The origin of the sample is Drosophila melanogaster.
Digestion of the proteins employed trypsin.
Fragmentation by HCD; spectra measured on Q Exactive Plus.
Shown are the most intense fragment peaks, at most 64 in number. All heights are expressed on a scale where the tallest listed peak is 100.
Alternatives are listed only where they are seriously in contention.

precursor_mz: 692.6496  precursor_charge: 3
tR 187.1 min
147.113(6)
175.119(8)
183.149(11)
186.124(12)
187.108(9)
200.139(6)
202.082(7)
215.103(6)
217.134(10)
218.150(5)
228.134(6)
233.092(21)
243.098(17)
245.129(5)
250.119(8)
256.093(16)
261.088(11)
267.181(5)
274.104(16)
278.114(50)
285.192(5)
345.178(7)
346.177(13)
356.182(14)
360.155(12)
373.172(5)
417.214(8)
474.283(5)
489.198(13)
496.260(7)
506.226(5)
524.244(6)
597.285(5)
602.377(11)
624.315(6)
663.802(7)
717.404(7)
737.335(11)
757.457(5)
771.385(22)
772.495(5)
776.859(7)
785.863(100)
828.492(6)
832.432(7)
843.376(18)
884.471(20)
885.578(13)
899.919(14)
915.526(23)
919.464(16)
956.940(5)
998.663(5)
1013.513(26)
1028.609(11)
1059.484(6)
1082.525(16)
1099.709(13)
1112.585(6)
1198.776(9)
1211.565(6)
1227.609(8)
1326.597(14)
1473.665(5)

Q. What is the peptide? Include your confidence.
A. YNLDPFDEYSDDKLWR (confidence 99%)

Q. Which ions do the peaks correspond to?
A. 785.86: y12(2+) | 278.11: b2 | 843.38: y13(2+) | 919.46: y7 | 1082.53: y8 | 899.92: y14(2+) | 1326.60: y10 | 489.20: b4-NH3 | 360.16: internal DPF | 602.38: y4 | 261.09: b2-NH3 | 737.34: y11(2+) | 217.13: internal PF-CO | 250.12: a2 | 175.12: y1 | 776.86: y12-H2O(2+) | 663.80: y10(2+) | 717.40: y5 | 832.43: y6 | 200.14: internal NL-CO | 228.13: internal NL | 1211.57: y9 | 956.94: y15(2+) | 597.29: y9-H2O(2+) | 474.28: y3 | 506.23: b4 | 1473.67: y11 | 245.13: internal PF
Probable co-eluting peptide: GTDVELFQFMAK (2+), giving 147.11: y1 | 218.15: y2 | 274.10: b3 | 373.17: b4 | 496.26: y4 | 624.32: y5 | 771.39: y6 | 884.47: y7 | 1013.51: y8 | 1112.59: y9 | 1227.61: y10